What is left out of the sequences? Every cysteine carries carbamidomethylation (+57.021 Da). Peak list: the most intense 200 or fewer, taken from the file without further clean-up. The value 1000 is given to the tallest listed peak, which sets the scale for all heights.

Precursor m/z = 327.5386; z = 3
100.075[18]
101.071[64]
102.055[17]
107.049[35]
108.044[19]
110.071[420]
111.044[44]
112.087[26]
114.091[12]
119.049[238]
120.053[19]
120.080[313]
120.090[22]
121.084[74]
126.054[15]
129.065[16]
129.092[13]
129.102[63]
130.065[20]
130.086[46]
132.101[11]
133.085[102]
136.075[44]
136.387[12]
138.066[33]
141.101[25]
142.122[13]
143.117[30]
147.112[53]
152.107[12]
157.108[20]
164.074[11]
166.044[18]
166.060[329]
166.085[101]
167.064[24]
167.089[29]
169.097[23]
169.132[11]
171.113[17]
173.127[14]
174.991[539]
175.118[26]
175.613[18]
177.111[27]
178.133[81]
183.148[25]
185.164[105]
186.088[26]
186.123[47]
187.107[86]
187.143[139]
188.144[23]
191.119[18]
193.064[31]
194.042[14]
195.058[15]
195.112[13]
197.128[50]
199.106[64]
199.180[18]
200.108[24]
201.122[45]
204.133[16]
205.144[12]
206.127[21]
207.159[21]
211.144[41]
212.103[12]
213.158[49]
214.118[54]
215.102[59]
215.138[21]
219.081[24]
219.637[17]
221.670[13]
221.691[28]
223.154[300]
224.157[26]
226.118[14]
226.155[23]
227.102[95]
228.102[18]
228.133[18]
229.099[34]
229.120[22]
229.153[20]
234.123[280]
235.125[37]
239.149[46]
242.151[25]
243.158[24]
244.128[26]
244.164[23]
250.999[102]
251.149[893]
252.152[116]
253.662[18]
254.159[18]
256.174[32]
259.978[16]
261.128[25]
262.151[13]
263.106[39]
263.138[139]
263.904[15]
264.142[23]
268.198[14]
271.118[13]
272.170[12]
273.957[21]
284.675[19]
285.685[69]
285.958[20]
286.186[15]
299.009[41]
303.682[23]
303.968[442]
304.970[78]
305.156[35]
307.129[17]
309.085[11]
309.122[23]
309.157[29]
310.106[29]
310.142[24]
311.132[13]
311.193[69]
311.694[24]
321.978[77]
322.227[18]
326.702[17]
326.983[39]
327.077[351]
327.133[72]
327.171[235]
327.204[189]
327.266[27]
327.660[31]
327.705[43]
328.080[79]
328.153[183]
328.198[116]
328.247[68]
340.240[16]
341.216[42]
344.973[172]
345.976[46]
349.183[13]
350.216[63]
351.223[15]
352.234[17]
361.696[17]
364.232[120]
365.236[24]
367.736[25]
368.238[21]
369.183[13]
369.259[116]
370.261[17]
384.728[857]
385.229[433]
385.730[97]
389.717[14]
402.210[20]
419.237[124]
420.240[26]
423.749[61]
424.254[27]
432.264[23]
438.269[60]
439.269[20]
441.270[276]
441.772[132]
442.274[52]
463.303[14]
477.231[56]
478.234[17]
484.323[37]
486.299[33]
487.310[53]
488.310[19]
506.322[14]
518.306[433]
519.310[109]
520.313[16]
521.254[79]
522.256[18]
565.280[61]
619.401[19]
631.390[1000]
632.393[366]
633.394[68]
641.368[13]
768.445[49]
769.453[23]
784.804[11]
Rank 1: VLHLVRPF
Reliability: 70%
Lower-ranked matches: VIHLVRPF - 25%
I/L variants: identical fragment masses.
Ions assigned (first sequence): 631.39 = y5, 251.15 = internal LH, 384.73 = y6^2, 518.31 = y4, 385.23 = y6^2 iso1, 110.07 = immonium H, 632.39 = y5 iso1, 120.08 = immonium F, 223.15 = internal LH-28, 441.27 = y7^2, 263.14 = y2, 441.77 = y7^2 iso1, 419.24 = y3, 364.23 = internal LHL, 369.26 = internal LVR, 252.15 = internal LH iso1, 519.31 = y4 iso1, 185.16 = a2, 166.09 = y1, 385.73 = y6^2 iso2, 121.08 = immonium F iso1, 633.39 = y5 iso2, 350.22 = b3, 442.27 = y7^2 iso2, 213.16 = b2, 768.45 = y6, 256.17 = internal VR, 167.09 = y1 iso1, 112.09 = immonium R-17, 224.16 = internal LH-28 iso1, 420.24 = y3 iso1, 365.24 = internal LHL iso1, 769.45 = y6 iso1, 264.14 = y2 iso1, 402.21 = y3-17, 175.61 = b3^2, 254.16 = internal RP, 370.26 = internal LVR iso1, 520.31 = y4 iso2, 351.22 = b3 iso1, 463.30 = b4

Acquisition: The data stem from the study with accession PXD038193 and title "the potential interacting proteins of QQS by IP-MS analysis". In terms of species, the sample is from Arabidopsis thaliana. Conditions of this sample: material: anthers; time: flower stage 12-15; genotype: wild type; extract: anti-FLAG immunoprecipitation. The digest was prepared with trypsin. Instrument used: LTQ. Fragmentation used: HCD.